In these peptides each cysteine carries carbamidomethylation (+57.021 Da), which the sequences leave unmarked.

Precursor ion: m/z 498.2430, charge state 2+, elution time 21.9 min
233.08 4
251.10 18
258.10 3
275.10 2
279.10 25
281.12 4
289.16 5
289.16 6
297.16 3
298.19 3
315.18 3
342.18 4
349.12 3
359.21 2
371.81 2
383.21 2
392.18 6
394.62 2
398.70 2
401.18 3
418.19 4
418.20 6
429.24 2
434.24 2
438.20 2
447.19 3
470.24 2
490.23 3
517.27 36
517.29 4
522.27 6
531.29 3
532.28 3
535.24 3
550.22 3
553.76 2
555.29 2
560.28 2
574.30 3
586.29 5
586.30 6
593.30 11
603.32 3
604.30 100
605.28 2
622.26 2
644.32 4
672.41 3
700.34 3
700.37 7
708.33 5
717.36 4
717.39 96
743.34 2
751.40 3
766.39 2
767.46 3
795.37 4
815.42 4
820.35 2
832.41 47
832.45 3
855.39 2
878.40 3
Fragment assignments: y5 = 604.30, y6 = 717.39, y7 = 832.41, y4 = 517.27, b2 = 279.10, a2 = 251.10, b3 = 392.18, y2 = 289.16, y3 = 418.20, y5-18 = 586.30, y3-17 = 401.18, b5-18 = 560.28
Shortlist:
- YDLSVENR (confidence 99%)
PTMs: none; Monoisotopic mass: 994.4720 Da; Error: -0.5 ppm; Intensity explained: 67%; Cleavages seen: 6 of 7; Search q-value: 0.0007; From protein: Isocitrate dehydrogenase [NADP] (CCNA_02607, A0A0H3C9I5); Measured neutral mass: 994.471 Da; Order not shown by the fragments: N7-R8

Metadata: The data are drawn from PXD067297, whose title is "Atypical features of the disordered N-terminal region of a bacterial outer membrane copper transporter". Sampled organism(s): Caulobacter vibrioides NA1000. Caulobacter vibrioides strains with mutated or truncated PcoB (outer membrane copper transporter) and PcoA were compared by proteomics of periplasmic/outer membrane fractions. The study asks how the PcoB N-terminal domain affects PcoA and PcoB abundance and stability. Sample details: strain: NA1000; medium: PYE. Protein digestion was performed with trypsin. What were the spectra measured on? timsTOF Pro.